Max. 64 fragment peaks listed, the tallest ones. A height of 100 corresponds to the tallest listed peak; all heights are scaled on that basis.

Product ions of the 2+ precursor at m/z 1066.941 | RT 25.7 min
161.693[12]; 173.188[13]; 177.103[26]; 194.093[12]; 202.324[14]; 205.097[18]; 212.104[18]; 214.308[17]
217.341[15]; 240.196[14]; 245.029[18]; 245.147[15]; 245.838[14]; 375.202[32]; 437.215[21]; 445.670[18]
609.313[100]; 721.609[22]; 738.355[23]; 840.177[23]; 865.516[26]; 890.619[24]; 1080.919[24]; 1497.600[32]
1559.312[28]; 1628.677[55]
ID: GFAGTAMEEDEEQEPHAER
Certainty: good
Other possibilities: none close
Modifications: none; Theoretical neutral mass: 2131.8753 Da; Matched intensity: 45%; Bond coverage: 6 of 18; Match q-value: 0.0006; Species: Madurella mycetomatis; Observed mass: 2131.867 Da
Explained peaks:
375.20 → y3
609.31 → y5
738.36 → y6
1497.60 → y12
1628.68 → y13
205.10 → b2
177.10 → a2

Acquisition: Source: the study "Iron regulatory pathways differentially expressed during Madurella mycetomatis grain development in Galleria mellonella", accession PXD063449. In terms of species, the sample is from Madurella mycetomatis. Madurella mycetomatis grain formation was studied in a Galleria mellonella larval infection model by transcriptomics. Sample details: strain: MM55; material: mycelia; treatment: iron limitation; time: 7 days; medium: iron-deplete yeast nitrogen base with glucose and glutamine, pH 6.5; extract: SDS lysate, FASP tryptic digest. Cleavage enzyme: trypsin. Instrument and fragmentation method: Q Exactive, HCD.